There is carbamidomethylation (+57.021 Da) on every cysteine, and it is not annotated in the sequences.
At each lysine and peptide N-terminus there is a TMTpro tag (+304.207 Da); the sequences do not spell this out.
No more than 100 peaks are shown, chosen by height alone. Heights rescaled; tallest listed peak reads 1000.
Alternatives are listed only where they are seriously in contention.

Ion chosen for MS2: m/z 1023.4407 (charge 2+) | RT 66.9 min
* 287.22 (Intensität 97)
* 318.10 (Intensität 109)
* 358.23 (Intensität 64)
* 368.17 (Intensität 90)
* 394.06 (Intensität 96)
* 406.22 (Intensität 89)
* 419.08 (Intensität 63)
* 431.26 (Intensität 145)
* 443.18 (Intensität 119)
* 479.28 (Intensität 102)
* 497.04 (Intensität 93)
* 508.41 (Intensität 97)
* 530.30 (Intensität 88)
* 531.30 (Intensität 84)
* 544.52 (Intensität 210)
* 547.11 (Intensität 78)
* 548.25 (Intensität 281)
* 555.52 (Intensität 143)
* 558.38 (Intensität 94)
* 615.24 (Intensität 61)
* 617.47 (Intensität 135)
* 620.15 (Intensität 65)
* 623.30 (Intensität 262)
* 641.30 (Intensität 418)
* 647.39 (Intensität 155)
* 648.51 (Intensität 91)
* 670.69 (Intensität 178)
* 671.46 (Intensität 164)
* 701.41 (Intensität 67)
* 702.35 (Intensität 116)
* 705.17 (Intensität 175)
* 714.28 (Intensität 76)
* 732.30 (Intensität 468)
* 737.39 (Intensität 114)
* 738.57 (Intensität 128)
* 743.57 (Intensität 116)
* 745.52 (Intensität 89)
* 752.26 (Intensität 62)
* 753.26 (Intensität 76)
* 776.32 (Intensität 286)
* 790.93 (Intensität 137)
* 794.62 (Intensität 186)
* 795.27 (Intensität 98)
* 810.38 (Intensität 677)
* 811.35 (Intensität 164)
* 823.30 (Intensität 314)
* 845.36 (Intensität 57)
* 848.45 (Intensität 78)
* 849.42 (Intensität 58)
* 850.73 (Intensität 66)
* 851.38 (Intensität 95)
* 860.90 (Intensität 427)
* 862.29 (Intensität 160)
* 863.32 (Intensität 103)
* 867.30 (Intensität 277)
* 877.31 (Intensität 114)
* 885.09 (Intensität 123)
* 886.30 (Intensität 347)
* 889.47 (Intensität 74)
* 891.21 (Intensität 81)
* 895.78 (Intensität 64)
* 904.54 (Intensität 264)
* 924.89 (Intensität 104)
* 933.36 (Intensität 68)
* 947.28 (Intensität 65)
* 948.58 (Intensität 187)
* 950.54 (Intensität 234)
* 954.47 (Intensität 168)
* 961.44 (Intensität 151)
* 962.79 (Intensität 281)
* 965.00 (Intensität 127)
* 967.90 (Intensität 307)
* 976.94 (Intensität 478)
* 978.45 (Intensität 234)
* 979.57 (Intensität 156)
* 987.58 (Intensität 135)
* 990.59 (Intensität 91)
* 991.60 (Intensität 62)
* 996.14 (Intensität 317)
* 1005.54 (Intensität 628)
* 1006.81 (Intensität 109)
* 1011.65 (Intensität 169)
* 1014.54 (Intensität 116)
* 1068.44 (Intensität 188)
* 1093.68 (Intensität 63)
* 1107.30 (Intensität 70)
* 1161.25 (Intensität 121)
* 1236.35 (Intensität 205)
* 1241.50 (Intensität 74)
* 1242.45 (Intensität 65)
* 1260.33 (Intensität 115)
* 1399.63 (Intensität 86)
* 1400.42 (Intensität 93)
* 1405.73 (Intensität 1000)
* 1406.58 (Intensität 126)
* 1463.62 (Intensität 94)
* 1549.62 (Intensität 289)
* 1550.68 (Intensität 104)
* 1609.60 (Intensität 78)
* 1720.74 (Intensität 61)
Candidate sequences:
1) GGGGGGYGSGGSSYGSGGGSYG (confident, 99%)
Mods: only the fixed ones
Formula: C78[13C]7H121N23[15N]2O34
Theoretical neutral mass: 2044.8683 Da
Precursor mass error: -0.7 ppm
Matched intensity: 30%
Bond coverage: 11 of 21
Protein: Keratin, type II cytoskeletal 1 (KRT1, P04264)
Protein positions: 519-540
Organism: Homo sapiens
Precursor neutral mass: 2044.867 Da
Residues the ladder does not order: G1-G2, S13-Y14, G15-S16, S20-G22
Peaks accounted for:
y6 497.04
y8 641.30
y10 891.21
y11 978.45
y15 1236.35
y16 1399.63
b2 419.08
b6 647.39
b7 810.38
b8 867.30
b9 954.47
b10 1011.65
b11 1068.44
b14 1405.73
b16 1549.62
b19 1720.74
y20-H2O 1609.60
precursor-H2O^2 1014.54
b7 isotope 811.35
y11 isotope 979.57
b14 isotope 1406.58
b16 isotope 1550.68

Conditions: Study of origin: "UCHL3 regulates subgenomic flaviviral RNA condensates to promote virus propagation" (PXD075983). Origin (species): Homo sapiens. Experimental condition: strain: HEK293; material: streptavidin pulldown of cell lysate; extract: biotinylated proteins (BASU proximity labelling, streptavidin enrichment); mixed conditions: ZIKV sfRNA-BoxB or control RNA motif, Zika virus or mock infection. Enzyme used for proteolysis: trypsin. Peptides were fragmented with CID and the spectra were recorded on Q Exactive HF. MS2 resolution: low (0.5 m/z tolerance).